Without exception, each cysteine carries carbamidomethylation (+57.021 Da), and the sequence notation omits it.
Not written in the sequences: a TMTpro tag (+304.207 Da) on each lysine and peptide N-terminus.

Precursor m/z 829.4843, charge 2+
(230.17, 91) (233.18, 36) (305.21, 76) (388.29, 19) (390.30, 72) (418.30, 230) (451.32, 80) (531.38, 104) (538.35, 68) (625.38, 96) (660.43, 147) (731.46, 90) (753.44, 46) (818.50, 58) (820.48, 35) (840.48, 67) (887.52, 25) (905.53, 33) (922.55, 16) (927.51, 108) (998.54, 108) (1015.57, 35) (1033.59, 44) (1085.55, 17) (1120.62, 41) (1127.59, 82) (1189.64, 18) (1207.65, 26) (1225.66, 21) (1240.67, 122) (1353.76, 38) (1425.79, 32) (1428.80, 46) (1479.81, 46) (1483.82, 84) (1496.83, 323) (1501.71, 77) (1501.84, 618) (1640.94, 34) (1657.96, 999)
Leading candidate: LLEASSQSSK
Probability: 0.99
Modifications: only the fixed ones
Calculated monoisotopic mass: 1656.9543 Da
Cleavages seen: 9 of 9
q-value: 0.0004
Protein's organism: Python bivittatus
Neutral mass: 1656.954 Da
Residues the ladder does not order: none
Fragment matches: precursor (1657.96); b1 (418.30); b3 (660.43); y9 (1240.67); y6 (927.51); y7 (998.54); b2 (531.38); y3 (625.38); b4 (731.46); y8 (1127.59); y1 (451.32); cleaved tag (305.21); a1 (390.30); y2 (538.35); y5 (840.48); b5 (818.50); y4 (753.44); b7 (1033.59); b8 (1120.62); b7-H2O (1015.57); precursor-H2O++ (820.48); b6 (905.53); b9 (1207.65); b6-H2O (887.52); b9-H2O (1189.64)

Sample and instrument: Sample from Python bivittatus. Sample details: material: heart ventricle tissue; mixed: pooled feeding timepoints (TMT multiplex). Digestion: trypsin. Spectrometer: Q Exactive HF-X. Multiply charged fragments may be listed at their singly charged m/z, since the data were charge-deconvoluted.